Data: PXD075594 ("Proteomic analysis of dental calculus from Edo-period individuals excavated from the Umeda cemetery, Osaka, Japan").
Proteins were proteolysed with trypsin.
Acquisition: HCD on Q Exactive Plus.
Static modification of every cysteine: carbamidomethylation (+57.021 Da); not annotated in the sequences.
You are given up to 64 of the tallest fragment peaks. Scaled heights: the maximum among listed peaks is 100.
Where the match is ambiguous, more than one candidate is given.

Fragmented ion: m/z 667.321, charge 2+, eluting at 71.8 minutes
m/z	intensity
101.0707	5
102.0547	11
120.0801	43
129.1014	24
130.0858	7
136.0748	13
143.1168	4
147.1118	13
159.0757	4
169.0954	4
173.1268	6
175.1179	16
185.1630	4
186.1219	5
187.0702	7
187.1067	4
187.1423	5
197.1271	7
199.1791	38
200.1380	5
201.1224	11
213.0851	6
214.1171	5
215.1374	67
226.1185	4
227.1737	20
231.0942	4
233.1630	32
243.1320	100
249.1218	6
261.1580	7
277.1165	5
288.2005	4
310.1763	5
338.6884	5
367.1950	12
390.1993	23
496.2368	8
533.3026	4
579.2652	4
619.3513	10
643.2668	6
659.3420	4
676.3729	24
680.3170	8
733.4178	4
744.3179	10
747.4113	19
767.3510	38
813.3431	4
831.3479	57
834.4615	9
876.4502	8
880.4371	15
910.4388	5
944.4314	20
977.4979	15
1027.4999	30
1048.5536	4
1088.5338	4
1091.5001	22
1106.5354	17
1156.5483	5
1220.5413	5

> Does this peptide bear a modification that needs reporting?
Yes. To report: oxidation on M7.

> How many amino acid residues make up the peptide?
It contains 11 residues.

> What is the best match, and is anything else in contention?
IEFISTM(ox)EGYK [99%]

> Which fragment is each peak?
102.0547 immonium E
120.0801 immonium F
129.1014 y1-H2O+
130.0858 y1-NH3+
136.0748 immonium Y
147.1118 y1+
159.0757 EG-CO internal
173.1268 IS-CO internal
187.0702 EG internal
201.1224 IS internal
215.1374 a2+
233.1630 FI-CO internal
243.1320 b2+
249.1218 EF-CO internal
261.1580 FI internal
277.1165 EF internal
310.1763 y2+
367.1950 y3+
390.1993 b3+
496.2368 y4+
643.2668 y5+
680.3170 y6-CH4SO+
744.3179 y6+
767.3510 y7-CH4SO+
813.3431 y7-H2O+
831.3479 y7+
880.4371 y8-CH4SO+
944.4314 y8+
1027.4999 y9-CH4SO+
1091.5001 y9+
1156.5483 y10-CH4SO+
1220.5413 y10+

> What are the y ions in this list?
y1, y2, y3, y4, y5, y6, y7, y8, y9 and y10.

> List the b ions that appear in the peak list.
b2 and b3.

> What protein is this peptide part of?
Gamma-glutamyl hydrolase (GGH, Q92820), residues 225 to 235.

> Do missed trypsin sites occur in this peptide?
Zero.